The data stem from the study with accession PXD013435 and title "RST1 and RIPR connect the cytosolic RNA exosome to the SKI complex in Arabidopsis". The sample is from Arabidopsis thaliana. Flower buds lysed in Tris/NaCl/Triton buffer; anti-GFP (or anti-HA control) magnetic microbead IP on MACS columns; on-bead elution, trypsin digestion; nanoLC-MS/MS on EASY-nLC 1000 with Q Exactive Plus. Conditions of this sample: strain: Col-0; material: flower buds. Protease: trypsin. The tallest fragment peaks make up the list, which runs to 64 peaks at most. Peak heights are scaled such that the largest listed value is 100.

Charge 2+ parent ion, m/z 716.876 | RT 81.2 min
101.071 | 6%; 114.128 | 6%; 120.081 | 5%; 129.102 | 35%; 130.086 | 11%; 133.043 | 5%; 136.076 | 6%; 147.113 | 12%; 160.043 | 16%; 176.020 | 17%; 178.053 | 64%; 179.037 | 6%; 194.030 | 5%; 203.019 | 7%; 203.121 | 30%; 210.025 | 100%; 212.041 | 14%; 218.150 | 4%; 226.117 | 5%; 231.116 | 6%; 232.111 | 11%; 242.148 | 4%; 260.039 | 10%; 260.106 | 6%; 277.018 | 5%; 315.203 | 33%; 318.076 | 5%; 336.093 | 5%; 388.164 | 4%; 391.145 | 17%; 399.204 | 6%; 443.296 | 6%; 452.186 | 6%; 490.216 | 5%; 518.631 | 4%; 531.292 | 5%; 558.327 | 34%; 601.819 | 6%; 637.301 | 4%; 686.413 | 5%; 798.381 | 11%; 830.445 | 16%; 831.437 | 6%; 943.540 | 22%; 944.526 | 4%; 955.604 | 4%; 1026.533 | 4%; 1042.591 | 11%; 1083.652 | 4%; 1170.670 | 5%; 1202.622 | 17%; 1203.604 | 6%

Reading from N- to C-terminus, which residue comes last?
K = lysine.

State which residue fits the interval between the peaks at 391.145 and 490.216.
They sit 99.071 apart, and that matches valine (V) (residue mass 99.068).

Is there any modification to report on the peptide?
Yes. Mods: carbamidomethylation on C3 and carbamidomethylation on C6.

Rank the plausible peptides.
MVC[Carbamidomethyl]VLC[Carbamidomethyl]NLKPAK (confidence 0.99)

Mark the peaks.
129.102 y1-18, 315.203 y3, 203.121 a2, 943.540 y8, 1202.622 y10, 391.145 b3, 830.445 y7, 147.113 y1, 1042.591 y9, 130.086 y1-17, 231.116 b2, 601.819 y10^2, 443.296 y4, 133.043 imm(C(cam)), 490.216 b4, 388.164 internal-LC[Carbamidomethyl]N, 218.150 y2